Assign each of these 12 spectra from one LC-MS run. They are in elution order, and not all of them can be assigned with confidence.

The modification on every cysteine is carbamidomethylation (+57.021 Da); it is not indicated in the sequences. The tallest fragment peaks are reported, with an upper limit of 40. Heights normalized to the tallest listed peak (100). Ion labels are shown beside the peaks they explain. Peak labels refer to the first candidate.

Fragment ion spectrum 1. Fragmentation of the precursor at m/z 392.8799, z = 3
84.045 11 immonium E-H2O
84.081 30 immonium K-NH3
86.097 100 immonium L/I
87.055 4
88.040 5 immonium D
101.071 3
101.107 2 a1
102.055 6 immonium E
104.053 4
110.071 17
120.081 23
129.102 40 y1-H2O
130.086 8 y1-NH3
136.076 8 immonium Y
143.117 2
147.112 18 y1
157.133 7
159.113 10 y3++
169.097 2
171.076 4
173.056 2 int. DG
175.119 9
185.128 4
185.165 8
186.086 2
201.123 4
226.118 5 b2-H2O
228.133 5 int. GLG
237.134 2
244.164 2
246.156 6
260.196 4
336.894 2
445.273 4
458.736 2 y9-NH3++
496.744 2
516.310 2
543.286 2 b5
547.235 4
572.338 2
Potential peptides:
- KDGELPYGLGK [20%]
- SLTANSDINIK picked at isotope +1 [15%]
- none of these [65%]
More than one sequence is compatible with the scan.

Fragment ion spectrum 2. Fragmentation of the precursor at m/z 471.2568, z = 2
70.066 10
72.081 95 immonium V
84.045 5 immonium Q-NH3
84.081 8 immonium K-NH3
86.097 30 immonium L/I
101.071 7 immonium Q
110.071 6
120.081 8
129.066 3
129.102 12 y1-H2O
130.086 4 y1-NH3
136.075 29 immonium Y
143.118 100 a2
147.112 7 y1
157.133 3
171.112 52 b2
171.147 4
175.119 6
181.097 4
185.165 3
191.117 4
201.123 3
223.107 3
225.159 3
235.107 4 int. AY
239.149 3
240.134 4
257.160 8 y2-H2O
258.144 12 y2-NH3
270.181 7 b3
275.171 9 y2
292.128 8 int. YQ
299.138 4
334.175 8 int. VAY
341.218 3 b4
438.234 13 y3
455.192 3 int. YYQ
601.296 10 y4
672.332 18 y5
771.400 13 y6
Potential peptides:
- GIVAYYQK [95%]
Modified residues: none; Chemical formula: C45H68N10O12; Explained intensity: 87%; Order taken from the database: G1-I2

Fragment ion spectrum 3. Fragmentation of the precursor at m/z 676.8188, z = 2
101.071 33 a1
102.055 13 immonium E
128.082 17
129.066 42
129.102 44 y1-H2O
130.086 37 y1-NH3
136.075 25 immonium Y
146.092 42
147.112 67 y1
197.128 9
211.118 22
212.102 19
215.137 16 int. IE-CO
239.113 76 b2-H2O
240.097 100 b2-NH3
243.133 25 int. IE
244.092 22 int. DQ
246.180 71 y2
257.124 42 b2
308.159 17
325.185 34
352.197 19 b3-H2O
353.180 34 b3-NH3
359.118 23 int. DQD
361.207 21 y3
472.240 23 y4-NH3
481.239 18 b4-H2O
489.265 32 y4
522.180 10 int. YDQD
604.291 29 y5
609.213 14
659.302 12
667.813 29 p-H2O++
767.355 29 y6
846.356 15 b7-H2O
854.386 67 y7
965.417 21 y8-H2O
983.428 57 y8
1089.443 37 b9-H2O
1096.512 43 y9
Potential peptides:
- QQIESYDQDVK [99%]
Modified residues: none; Chemical formula: C57H89N15O23; Explained intensity: 83%; Order taken from the database: none

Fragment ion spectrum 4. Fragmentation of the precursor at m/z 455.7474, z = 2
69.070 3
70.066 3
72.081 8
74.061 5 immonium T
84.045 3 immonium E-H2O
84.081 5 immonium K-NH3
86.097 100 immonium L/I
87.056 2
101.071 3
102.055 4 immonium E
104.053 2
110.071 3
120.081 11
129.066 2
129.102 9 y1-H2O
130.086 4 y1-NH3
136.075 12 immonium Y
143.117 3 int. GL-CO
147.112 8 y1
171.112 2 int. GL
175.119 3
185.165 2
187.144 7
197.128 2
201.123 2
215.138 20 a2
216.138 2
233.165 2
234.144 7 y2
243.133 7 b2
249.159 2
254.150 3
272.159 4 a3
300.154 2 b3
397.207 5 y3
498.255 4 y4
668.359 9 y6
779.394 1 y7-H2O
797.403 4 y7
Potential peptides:
- IEGLTYSK [98%]
Modified residues: none; Chemical formula: C41H67N9O14; Explained intensity: 78%; Order taken from the database: none

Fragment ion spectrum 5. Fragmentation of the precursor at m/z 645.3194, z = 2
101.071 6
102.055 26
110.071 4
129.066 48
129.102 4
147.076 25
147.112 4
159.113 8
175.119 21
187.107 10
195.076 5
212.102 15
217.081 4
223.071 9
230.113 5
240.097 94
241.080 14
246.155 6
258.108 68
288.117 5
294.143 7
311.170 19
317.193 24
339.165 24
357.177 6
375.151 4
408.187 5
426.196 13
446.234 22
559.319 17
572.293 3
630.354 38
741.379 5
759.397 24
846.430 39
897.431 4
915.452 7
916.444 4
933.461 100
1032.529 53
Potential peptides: no confident match

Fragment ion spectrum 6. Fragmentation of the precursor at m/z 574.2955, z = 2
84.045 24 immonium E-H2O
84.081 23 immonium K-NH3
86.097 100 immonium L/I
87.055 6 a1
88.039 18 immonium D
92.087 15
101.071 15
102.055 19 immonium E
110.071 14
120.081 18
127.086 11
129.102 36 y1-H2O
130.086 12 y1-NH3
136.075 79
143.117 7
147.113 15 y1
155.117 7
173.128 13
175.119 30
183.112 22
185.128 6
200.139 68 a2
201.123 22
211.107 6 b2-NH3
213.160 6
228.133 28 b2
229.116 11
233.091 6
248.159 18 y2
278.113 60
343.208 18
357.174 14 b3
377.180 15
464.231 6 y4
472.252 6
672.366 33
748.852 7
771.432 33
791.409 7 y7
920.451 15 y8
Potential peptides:
- NLEVEVTDTK [99%]
Modified residues: none; Chemical formula: C48H82N12O20; Explained intensity: 48%; Order taken from the database: N1-L2, V4-V6, T7-D8

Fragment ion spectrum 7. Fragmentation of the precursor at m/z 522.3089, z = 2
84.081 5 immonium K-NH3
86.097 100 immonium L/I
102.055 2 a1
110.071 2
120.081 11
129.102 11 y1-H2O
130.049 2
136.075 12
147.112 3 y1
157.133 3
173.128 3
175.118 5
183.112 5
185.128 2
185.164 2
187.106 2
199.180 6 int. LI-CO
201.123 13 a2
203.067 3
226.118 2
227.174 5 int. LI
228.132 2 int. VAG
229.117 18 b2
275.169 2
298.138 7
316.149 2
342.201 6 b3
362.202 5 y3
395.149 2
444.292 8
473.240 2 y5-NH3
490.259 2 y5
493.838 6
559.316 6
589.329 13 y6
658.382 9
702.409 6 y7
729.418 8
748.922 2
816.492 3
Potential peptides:
- EVLIVAGTNK [90%]
Modified residues: none; Chemical formula: C46H82N12O15; Explained intensity: 65%; Order taken from the database: E1-V2, A6-G7, T8-N9

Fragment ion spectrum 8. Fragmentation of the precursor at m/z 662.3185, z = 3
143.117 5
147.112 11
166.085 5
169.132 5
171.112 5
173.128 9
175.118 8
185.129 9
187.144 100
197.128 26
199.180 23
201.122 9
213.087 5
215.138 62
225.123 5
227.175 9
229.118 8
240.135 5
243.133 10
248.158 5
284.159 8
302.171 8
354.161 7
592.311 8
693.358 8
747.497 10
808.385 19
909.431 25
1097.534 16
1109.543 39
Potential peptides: no confident match

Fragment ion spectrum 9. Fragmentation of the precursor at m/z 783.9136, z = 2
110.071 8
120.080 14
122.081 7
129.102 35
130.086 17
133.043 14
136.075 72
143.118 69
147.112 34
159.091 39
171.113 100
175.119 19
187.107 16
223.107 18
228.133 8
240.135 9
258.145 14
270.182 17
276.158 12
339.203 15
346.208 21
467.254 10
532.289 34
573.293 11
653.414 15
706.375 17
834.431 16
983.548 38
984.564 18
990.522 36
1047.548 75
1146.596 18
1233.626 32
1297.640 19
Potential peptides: none found

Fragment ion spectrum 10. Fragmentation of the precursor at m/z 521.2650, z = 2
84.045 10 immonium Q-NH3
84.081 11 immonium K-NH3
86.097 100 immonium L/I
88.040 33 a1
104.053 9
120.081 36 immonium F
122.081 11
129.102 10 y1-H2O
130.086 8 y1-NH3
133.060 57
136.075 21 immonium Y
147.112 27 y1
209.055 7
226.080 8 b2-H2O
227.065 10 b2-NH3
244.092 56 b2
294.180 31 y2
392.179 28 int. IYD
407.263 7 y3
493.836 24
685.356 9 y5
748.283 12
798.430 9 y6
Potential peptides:
- DQIYDIFK [95%]
Modified residues: none; Chemical formula: C49H72N10O15; Explained intensity: 78%; Order taken from the database: D1-Q2, Y4-D5

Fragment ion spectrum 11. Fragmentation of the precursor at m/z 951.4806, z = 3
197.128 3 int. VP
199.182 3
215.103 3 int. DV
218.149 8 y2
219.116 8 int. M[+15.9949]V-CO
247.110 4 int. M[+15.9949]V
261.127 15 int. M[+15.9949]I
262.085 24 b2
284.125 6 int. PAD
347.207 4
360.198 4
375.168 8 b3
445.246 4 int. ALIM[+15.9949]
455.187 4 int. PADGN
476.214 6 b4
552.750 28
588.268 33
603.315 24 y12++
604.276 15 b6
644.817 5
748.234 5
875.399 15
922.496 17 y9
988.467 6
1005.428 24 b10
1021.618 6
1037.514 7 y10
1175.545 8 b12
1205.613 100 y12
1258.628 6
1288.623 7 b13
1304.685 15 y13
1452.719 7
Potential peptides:
- NM[+15.9949]ITGASQADVALIM[+15.9949]VPADGNFTTAIAK [90%]
Modified residues: oxidation on M2 and oxidation on M15; Chemical formula: C122H202N32O42S2; Explained intensity: 72%; Order taken from the database: N1-M2, G5-A6, S7-D10, V11-A12, I14-M15, P17-A18, G20-I26, A27-K28

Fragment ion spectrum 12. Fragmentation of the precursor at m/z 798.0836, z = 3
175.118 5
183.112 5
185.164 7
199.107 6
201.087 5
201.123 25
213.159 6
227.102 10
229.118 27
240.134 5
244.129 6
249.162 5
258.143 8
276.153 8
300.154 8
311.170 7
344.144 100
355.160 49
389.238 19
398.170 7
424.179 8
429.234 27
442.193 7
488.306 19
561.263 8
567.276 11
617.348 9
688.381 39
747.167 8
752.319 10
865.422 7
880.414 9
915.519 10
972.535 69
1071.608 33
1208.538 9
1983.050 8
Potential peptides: unidentified

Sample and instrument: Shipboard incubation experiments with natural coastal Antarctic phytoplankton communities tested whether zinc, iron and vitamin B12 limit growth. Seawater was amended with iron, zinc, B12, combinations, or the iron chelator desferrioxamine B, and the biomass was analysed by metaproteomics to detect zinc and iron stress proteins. Recorded for this sample: organism: marine phytoplankton community (marine metagenome); material: seawater particulate biomass on GFF filter; setting: coastal Antarctic surface ocean, shipboard incubation; treatment: zinc. Proteins were digested with trypsin. Measurements were performed with Orbitrap Fusion as the instrument.